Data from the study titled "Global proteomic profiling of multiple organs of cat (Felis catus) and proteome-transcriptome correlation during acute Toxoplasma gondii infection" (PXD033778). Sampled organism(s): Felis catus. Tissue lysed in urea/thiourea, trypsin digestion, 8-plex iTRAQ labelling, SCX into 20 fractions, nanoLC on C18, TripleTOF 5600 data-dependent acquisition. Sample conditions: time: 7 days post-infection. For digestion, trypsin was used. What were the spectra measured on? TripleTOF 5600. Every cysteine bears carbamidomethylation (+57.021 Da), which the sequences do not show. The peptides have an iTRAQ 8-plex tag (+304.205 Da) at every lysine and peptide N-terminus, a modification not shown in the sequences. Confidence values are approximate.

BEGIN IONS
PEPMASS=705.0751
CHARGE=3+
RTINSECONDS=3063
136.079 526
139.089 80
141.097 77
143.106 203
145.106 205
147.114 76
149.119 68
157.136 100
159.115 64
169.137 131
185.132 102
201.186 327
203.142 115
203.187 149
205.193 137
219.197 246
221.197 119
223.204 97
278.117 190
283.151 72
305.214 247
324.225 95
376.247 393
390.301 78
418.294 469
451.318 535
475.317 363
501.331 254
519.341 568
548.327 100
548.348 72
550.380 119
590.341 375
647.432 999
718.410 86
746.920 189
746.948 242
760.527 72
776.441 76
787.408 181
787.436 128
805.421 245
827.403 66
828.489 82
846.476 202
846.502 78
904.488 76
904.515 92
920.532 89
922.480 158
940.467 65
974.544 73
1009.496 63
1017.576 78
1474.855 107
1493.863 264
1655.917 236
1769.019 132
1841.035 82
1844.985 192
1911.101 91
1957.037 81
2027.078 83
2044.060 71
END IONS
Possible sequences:
1. LTPTEVKDYLAAIA 99%
PTMs: only the fixed ones; Elemental formula: C83[13C]14H161N21[15N]2O28; Explained intensity: 27%; Backbone bonds with an ion: 8 of 13; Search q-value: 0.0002; From protein: Proteasome subunit alpha type (PSMA2, A0ABI7XCI5); Residues: 221-234; Species: Felis catus; Neutral mass: 2112.203 Da; Order not fixed by the main ion series: P3-E5, V6-D8, I13-A14
Explained peaks: 203.142 y2; 418.294 b1; 519.341 b2; 846.476 b5; 746.948 b8²⁺; 1655.917 b9; 828.489 b9²⁺; 1769.019 b10; 920.532 b11²⁺; 1911.101 b12; 501.331 b2-H2O; 1474.855 b8-H2O; 390.301 a1; 776.441 internal-EVKD; 974.544 internal-PTEVKD; 305.214 intact tag